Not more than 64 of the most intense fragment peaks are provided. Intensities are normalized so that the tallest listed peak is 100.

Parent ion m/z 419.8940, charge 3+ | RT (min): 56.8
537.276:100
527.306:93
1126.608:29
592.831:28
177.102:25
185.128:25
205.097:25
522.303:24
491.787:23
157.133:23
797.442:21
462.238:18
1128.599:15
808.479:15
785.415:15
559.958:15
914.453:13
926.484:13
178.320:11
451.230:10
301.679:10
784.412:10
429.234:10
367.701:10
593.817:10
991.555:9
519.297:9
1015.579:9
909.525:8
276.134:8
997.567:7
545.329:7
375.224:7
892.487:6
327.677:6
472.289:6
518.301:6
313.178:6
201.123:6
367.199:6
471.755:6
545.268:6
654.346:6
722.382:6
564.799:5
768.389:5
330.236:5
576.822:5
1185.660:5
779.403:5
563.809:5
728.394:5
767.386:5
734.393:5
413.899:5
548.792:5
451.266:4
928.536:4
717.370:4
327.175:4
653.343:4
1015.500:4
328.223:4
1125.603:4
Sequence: ALMEHPAFTIK 50%; alternatively ALMEHPAFTLK 50%
Leucine and isoleucine cannot be told apart here.
Precursor neutral mass: 1256.660 Da
Fragment assignments (top candidate): 157.13 is a2 | 185.13 is b2 | 462.24 is c4 | 471.76 is y8^2 | 537.28 is y9^2 | 564.80 is c10^2 | 593.82 is y10^2 | 767.39 is c7 | 797.44 is z7 | 914.45 is c8 | 926.48 is z8 | 1015.50 is c9
Probably mixed in: SHLLAMGGLVEK (3+), giving 375.22 is y3 | 451.27 is b4 | 522.30 is b5 | 545.33 is y5 | 653.34 is b6

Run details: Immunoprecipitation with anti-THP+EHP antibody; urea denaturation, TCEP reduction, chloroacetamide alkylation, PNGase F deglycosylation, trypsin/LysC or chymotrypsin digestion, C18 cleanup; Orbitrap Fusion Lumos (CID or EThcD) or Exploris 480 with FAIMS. Recorded for this sample: organism: Homo sapiens; method: Orbitrap Fusion Lumos, trypsin digest, EThcD. Enzyme: trypsin. For these spectra the fragmentation method was EThcD.